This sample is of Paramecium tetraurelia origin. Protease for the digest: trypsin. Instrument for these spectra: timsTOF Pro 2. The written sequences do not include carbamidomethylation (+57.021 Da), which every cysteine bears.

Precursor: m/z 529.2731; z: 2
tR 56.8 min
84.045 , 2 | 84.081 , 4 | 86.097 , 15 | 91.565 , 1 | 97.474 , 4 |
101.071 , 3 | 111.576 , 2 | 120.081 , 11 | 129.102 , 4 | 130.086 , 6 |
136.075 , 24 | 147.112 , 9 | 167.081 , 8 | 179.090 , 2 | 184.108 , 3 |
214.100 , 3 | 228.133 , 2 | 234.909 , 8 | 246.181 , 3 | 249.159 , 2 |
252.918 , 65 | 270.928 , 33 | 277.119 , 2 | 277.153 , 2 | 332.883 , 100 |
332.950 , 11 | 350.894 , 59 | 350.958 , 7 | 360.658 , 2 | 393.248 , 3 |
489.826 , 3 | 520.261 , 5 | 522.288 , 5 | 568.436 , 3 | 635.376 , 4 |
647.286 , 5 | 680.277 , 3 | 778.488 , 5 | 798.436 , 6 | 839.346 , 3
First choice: QMYLEFVK [confident]
Intensity explained: 24% | Backbone bonds with an ion: 6 of 7 | Protein match: PiggyBac transposable element-derived protein domain-containing protein (GSPATT00012475001, A0D1N4) | Location: 839-846 | Precursor neutral mass: 1056.532 Da
Explained peaks: 136.075: imm Y, 86.097: imm L/I, 120.081: imm F, 147.112: y1, 130.086: y1-NH3, 798.436: y6, 647.286: b5-H2O, 522.288: y4, 520.261: parent-H2O^2, 129.102: y1-H2O, 635.376: y5, 84.081: imm K-NH3, 393.248: y3, 246.181: y2, 101.071: a1, 84.045: imm E-H2O